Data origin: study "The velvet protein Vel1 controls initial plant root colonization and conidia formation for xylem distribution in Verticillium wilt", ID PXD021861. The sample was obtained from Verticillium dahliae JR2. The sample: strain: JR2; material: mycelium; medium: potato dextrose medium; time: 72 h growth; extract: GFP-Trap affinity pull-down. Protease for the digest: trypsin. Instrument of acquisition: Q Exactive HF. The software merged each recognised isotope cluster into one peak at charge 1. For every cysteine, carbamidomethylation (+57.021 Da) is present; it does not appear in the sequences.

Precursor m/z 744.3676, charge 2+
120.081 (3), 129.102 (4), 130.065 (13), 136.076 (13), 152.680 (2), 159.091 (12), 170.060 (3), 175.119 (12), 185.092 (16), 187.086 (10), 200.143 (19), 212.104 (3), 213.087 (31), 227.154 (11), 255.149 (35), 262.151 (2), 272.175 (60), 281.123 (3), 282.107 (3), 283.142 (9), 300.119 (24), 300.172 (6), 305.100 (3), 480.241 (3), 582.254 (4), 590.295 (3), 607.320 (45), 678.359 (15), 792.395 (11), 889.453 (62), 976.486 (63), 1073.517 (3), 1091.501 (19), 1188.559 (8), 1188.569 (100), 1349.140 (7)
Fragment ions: 120.081 immonium F, 159.091 immonium W, 175.119 y1, 185.092 SP internal, 212.104 PN internal, 213.087 PD internal, 262.151 y2, 272.175 a2, 282.107 PDS-18 internal, 283.142 PNA internal, 300.119 PDS internal, 300.172 b2, 582.254 PDSPNA internal, 590.295 y5-17, 607.320 y5, 678.359 y6, 792.395 y7, 889.453 y8, 976.486 y9, 1188.569 y11
Candidates, best first: {"WLPDSPNAPTFSR": "high"}
Formula: C68H98N18O20
Calculated monoisotopic mass: 1486.7205 Da
Error: +0.1 ppm
Explained intensity: 76%
Precursor neutral mass: 1486.721 Da
Stretches of unproven order: W1-L2, P3-D4, P9-F11